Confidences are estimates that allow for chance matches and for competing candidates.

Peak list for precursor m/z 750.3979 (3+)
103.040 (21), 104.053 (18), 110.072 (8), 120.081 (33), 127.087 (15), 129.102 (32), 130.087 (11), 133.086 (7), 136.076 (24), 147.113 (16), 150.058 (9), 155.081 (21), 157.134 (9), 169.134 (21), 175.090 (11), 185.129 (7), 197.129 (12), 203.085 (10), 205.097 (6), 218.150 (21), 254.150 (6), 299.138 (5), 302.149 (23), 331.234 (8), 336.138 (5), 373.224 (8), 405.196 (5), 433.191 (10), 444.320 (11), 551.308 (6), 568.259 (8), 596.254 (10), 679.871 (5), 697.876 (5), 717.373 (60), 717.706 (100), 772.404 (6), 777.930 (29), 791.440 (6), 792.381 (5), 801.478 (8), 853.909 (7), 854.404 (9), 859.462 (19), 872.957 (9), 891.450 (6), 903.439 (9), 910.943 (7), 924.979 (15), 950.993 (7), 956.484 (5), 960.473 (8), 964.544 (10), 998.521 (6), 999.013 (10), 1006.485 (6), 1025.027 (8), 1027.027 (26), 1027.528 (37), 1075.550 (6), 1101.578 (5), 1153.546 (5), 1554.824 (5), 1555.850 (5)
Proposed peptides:
1) VPGFMYPVKEHYLEDILAK: 0.99
Elemental formula: C107H161N23O28S; Theoretical neutral mass: 2248.1602 Da; Matched intensity: 78%; Bonds covered: 15 of 18; Organism: Homo sapiens; Precursor neutral mass: 2248.172 Da
Labelled peaks:
y1 147.113
y2 218.150
y3 331.234
y4 444.320
y7 801.478
y8 964.544
y9 1101.578
y9++ 551.308
y11++ 679.871
y13++ 777.930
y14++ 859.462
y15++ 924.979
y16++ 998.521
y17++ 1027.027
y18++ 1075.550
y18+++ 717.373
b2 197.129
b3 254.150
b7 792.381
b8 891.450
b15++ 903.439
y1-H2O 129.102
y1-NH3 130.087
b13-H2O++ 772.404
a2 169.134
PG-CO internal 127.087
PG internal 155.081
LA-CO internal 157.134
LA internal 185.129
GF internal 205.097
PGF internal 302.149
GFM internal 336.138
PGFM internal 433.191
PGFMY internal 596.254
M immonium 104.053
H immonium 110.072
F immonium 120.081
Y immonium 136.076
y18+++ isotope 717.706
y17++ isotope 1027.528

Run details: The biological material was derived from Homo sapiens. Protease for the digest: trypsin. Precursor fragmentation: HCD.